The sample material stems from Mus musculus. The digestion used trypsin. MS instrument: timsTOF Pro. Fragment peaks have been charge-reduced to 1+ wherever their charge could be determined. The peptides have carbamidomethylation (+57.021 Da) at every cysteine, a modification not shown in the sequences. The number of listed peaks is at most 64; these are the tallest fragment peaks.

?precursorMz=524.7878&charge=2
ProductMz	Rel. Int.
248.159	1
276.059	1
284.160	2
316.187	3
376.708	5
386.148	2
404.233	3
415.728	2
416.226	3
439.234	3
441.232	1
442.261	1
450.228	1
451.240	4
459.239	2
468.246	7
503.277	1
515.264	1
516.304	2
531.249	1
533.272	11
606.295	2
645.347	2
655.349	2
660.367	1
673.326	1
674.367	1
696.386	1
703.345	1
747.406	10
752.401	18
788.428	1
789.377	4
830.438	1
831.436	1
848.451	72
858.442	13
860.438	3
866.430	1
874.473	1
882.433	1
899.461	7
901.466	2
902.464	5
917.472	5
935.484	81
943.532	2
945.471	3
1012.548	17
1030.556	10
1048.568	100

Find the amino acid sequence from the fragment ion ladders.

Precursor (2+) at m/z 524.7878: neutral mass 1047.561 Da.

With water plus a proton (19.018) as the starting point, the y ladder from the C-terminus reads:
y? 404.233: +385.215 = a gap of unknown composition
y? 533.272: +129.039 = E
y? 747.406: +214.134 = a gap that fits L/I + T (order open)
y? 848.451: +101.045 = T
y? 935.484: +87.033 = S
Final y -> MH+: 113.08 = L/I

b ladder as read from the N-terminus, with a proton (1.007) as the base:
b? 516.304: +515.297 = a gap of unknown composition
b? 645.347: +129.043 = E
b? 902.464: +257.117 = a gap that fits A + W, or E + Q (order open)
Difference between MH+ less water and the last b ion: 128.09 = K

Sequence with mass gaps: LST<gap 214.134>E<gap 257.117>K. L = Leu or Ile.

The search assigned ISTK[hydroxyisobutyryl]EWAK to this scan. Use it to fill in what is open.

214.134 = K[hydroxyisobutyryl] (calculated 214.132)
257.117 = WA (calculated 257.116)
The peptide's calculated mass is 1047.560 Da.

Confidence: 90%
Marked peaks:
ion	m/z
prec	1048.568
y7	935.484
y6	848.451
y4	533.272
y5	747.406
y7(2+)	468.246
b7	902.464
y7-H2O	917.472
y3	404.233
internal TK[hydroxyisobutyryl]	316.187
y7-H2O(2+)	459.239
y6-H2O(2+)	415.728
b4	516.304
b3-H2O	284.160
b5	645.347
y4-H2O	515.264
a7	874.473
y6-H2O	830.438